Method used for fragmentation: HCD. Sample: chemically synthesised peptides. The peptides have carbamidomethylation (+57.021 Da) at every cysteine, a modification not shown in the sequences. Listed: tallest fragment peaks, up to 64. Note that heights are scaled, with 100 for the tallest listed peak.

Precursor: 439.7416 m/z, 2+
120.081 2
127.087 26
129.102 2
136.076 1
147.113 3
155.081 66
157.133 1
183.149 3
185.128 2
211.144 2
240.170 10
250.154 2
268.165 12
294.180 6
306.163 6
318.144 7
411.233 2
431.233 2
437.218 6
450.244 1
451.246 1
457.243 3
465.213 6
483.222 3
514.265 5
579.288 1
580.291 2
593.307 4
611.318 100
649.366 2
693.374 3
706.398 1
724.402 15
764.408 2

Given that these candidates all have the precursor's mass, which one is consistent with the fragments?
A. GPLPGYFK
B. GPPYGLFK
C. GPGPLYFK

A, which is GPLPGYFK.

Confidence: secure
Matched peaks: immonium F = 120.081, a2 = 127.087, y1-H2O = 129.102, immonium Y = 136.076, y1 = 147.113, b2 = 155.081, int PL-CO = 183.149, int PL = 211.144, a3 = 240.170, b3-H2O = 250.154, b3 = 268.165, y2 = 294.180, y5^2+ = 306.163, int PGY = 318.144, y7^2+ = 411.233, p-NH3^2+ = 431.233, y3 = 457.243, int PGYF = 465.213, y4 = 514.265, y5 = 611.318, y6 = 724.402